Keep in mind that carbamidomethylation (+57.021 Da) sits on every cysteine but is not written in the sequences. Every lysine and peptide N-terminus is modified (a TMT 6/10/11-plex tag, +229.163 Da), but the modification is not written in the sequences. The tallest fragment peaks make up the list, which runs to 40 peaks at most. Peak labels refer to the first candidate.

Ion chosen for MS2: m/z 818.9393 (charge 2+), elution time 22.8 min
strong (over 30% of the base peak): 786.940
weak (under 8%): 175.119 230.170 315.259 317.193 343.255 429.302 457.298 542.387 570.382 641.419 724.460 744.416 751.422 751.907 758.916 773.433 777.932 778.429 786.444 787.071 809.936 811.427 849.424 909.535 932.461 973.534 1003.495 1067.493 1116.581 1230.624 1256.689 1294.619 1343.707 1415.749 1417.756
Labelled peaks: y1 175.119; intact tag 230.170; a1 315.259; y3 317.193; b1 343.255; a2 429.302; b2 457.298; a3 542.387; b3 570.382; b4 641.419; b5-CH4SO 724.460; precursor-CH4SO^2+ 786.940; precursor-H2O^2+ 809.936; y8 849.424; b7-CH4SO 909.535; y9-CH4SO 932.461; b7 973.534; y10-CH4SO 1003.495; y10 1067.493; y11-CH4SO 1116.581; y12-CH4SO 1230.624; b10-CH4SO 1256.689; y12 1294.619
Hits:
1. LNIAM(+15.99)GQFAEAAR - 0.99
PTMs: oxidation on M5
Molecular formula: C68[13C]4H118N19[15N]O21S
Backbone bonds with an ion: 8 of 12
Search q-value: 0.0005
Protein: Intraflagellar transport protein 144 (IFT144, A9XPA7)
Residues: 1108-1120
Taxon: Chlamydomonas reinhardtii
Neutral mass: 1635.864 Da
Residues whose order the peaks leave open: G6-Q7, F8-E10

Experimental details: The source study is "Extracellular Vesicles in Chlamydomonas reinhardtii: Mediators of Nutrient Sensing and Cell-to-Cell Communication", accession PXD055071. The sample derives from Chlamydomonas reinhardtii. The sample: material: extracellular vesicles from culture medium. The peptides result from digestion with trypsin. Fragmentation by HCD; spectra measured on Orbitrap Fusion.